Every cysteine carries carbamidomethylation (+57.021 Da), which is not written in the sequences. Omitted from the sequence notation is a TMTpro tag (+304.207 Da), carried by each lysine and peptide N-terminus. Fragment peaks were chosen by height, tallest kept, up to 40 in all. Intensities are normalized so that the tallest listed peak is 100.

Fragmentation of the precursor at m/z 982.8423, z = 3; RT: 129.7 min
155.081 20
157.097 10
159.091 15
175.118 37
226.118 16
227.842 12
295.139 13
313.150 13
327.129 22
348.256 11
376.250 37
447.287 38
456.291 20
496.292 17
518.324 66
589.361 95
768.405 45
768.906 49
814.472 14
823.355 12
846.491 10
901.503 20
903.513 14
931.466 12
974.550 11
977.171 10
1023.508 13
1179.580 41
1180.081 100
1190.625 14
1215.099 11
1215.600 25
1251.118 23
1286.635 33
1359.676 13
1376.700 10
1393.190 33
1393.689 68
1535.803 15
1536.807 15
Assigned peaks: 155.081 = internal PG, 159.091 = imm W, 175.118 = y1, 226.118 = internal APG, 313.150 = internal PGAS, 327.129 = internal PGGD, 348.256 = a1, 376.250 = b1, 447.287 = b2, 456.291 = y4, 496.292 = y10++, 518.324 = b3, 589.361 = b4, 768.405 = y15++, 768.906 = y15++ iso1, 814.472 = b7, 846.491 = y8-NH3, 901.503 = b8, 903.513 = y9-NH3, 931.466 = y19++, 974.550 = y10-NH3, 977.171 = parent-NH3+++, 1023.508 = y21++, 1179.580 = y25++, 1180.081 = y25++ iso1, 1190.625 = y12-NH3, 1215.099 = y26++, 1215.600 = y26++ iso1, 1376.700 = y13-NH3, 1393.689 = b14-H2O, 1535.803 = y15, 1536.807 = y15 iso1
First choice: AAAAPGASPSPGGDAAWSEAGPGPRPLAR (prob. 0.90)
Theoretical neutral mass: 2945.5069 Da
Mass error: -0.6 ppm
Share of listed intensity explained: 86%
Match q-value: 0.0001

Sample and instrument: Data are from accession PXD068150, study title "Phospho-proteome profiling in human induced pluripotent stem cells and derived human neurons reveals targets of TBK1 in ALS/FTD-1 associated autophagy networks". Species: Homo sapiens. Conditions of this sample: method: TMTpro 18-plex, Orbitrap HCD MS2. Proteolysis was carried out with trypsin. Fragmentation was carried out by HCD.